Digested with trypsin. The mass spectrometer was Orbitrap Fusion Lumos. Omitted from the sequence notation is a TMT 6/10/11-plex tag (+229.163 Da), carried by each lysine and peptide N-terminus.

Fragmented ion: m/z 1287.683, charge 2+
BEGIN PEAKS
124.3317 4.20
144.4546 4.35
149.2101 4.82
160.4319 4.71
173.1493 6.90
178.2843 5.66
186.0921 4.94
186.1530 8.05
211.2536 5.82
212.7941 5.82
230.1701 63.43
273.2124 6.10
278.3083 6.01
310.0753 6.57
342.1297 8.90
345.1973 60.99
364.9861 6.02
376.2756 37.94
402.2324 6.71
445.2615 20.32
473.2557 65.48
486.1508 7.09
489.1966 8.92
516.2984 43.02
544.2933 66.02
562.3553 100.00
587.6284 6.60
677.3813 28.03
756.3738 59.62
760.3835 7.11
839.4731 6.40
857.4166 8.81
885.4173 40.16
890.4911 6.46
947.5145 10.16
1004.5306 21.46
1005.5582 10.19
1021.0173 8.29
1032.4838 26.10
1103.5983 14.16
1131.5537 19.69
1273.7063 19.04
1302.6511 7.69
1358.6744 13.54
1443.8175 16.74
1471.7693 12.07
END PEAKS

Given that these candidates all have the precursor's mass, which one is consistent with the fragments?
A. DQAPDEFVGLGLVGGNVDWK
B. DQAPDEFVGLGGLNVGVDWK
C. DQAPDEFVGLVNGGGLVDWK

A fits best.

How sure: firm, 99%
Matched peaks:
562.36 → y(2)
544.29 → b(3)
473.26 → b(2)
230.17 → whole tag
345.20 → b(1)
756.37 → b(5)
516.30 → a(3)
885.42 → b(6)
376.28 → y(1)
677.38 → y(3)
1032.48 → b(7)
1004.53 → y(7)
445.26 → a(2)
1131.55 → b(8)
1273.71 → y(10)
1443.82 → y(12)
1103.60 → y(8)
1358.67 → b(11)
1471.77 → b(12)
947.51 → y(6)
489.20 → internal PDEF
342.13 → internal PDE
857.42 → a(6)
890.49 → y(5)